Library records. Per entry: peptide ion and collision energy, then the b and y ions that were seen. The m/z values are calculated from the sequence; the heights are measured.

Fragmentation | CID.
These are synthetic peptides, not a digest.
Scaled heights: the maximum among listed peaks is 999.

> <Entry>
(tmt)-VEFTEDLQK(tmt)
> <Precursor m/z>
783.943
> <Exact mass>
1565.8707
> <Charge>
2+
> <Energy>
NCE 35
	329.2386,"180" b1
	376.2757,"220" y1
	458.2812,"310" b2
	504.3343,"140" y2
	605.3496,"130" b3
	617.4184,"999" y3
	619.8270,"30" y8^2+
	706.3973,"160" b4
	732.4453,"200" y4
	835.4399,"130" b5
	861.4879,"100" y5
	950.4669,"879" b6
	962.5356,"220" y6
	1063.5509,"110" b7
	1109.6040,"280" y7
	1191.6095,"120" b8
	1238.6466,"290" y8

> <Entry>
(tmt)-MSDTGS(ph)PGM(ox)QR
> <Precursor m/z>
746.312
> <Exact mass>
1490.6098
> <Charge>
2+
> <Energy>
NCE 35
	303.1775,"20" y2
	361.2107,"20" b1
	386.1464,"20" y6^2+
	448.2427,"20" b2
	450.2129,"30" y3
	507.2344,"30" y4
	563.2697,"370" b3
	566.2104,"10" y10^2+
	604.2872,"999" y5
	664.3173,"80" b4
	721.3388,"60" b5
	771.2855,"20" y6
	828.3070,"10" y7
	888.3372,"40" b6
	929.3547,"190" y8
	985.3900,"10" b7
	1042.4114,"20" b8
	1044.3816,"10" y9
	1131.4136,"20" y10
	1189.4468,"30" b9
	1317.5054,"30" b10

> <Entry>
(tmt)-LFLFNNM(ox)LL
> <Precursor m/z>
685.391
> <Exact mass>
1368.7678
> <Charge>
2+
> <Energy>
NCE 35
	245.1860,"70" y2
	343.2543,"139" b1
	392.2214,"23" y3
	490.3227,"198" b2
	506.2643,"58" y4
	603.4067,"267" b3
	620.3073,"999" y5
	750.4752,"267" b4
	767.3756,"139" y6
	864.5181,"81" b5
	880.4597,"81" y7
	978.5610,"58" b6
	1027.5281,"58" y8
	1125.5964,"221" b7
	1238.6805,"12" b8

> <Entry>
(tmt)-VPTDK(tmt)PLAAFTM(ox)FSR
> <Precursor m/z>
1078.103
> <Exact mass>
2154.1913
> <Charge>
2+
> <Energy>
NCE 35
	329.2386,"91" b1
	642.3660,"636" b4
	757.4236,"726" y11^2+
	913.9872,"999" y14^2+
	999.6239,"272" b5
	1156.5819,"91" y10
	1513.8398,"363" y11
	1826.9672,"272" y14

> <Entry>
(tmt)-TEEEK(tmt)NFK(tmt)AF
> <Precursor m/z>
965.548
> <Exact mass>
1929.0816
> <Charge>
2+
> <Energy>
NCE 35
	331.2179,"30" b1
	460.2605,"90" b2
	538.3054,"10" b5^2+
	589.3031,"90" b3
	594.3813,"90" y3
	595.3269,"40" b6^2+
	606.8789,"150" y6^2+
	668.8611,"40" b7^2+
	671.4002,"130" y7^2+
	718.3456,"170" b4
	735.9215,"200" y8^2+
	741.4497,"120" y4
	800.4427,"539" y9^2+
	847.4901,"999" b8^2+
	855.4926,"130" y5
	883.0086,"879" b9^2+
	1075.6035,"110" b5
	1189.6465,"130" b6
	1212.7505,"170" y6
	1336.7148,"100" b7
	1341.7931,"100" y7
	1470.8357,"90" y8
	1599.8783,"50" y9